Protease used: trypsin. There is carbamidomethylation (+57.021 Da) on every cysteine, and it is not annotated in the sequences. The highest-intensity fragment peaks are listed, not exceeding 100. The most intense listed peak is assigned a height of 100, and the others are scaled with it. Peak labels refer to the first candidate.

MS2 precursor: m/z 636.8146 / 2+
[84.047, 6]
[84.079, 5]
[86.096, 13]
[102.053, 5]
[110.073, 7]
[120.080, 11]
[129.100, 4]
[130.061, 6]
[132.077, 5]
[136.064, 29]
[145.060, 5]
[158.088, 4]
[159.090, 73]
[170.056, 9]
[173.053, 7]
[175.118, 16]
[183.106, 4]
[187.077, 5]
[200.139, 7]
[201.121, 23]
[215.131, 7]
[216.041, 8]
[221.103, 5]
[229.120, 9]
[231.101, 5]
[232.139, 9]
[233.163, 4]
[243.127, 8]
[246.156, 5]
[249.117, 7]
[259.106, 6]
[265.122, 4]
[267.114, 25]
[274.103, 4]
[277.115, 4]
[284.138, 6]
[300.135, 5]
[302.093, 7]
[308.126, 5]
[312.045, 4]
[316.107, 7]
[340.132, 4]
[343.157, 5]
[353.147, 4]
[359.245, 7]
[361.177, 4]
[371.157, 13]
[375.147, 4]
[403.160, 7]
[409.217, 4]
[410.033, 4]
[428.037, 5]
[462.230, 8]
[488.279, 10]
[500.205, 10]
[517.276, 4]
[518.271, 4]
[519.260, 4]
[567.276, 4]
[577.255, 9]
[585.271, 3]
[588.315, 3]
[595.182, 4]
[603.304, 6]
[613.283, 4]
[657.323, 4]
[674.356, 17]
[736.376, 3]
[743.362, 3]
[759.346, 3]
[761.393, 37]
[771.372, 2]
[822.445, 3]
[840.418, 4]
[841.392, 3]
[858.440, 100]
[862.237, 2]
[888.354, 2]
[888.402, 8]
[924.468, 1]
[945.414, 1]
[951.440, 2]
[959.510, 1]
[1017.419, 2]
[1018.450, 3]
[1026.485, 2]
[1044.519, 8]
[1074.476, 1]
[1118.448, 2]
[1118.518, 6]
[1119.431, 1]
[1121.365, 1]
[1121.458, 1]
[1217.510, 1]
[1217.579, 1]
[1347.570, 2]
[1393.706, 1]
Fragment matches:
175.118 y1 +R
246.156 y2 +A
359.245 y3 +I
488.279 y4 +E
674.356 y6 +GE
761.393 y7 +S
858.440 y8 +P
1044.519 y9 +W
229.120 b2 +DI
158.088 y1-17
657.323 y6-17
743.362 y7-18
840.418 y8-18
841.392 y8-17
1026.485 y9-18
201.121 a2
145.060 SG internal
274.103 SGE internal
284.138 WP internal
371.157 PSGE internal
500.205 PSGEE internal
613.283 PSGEEI internal
84.047 imm(E-18)
86.096 imm(L/I)
102.053 imm(E)
159.090 imm(W)
Leading candidate: DIWPSGEEIAR (near certain, 99%)
Theoretical neutral mass: 1271.6146 Da | Precursor error: +0.0 ppm | Backbone bonds with an ion: 8 of 10 | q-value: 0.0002 | Precursor neutral mass: 1271.615 Da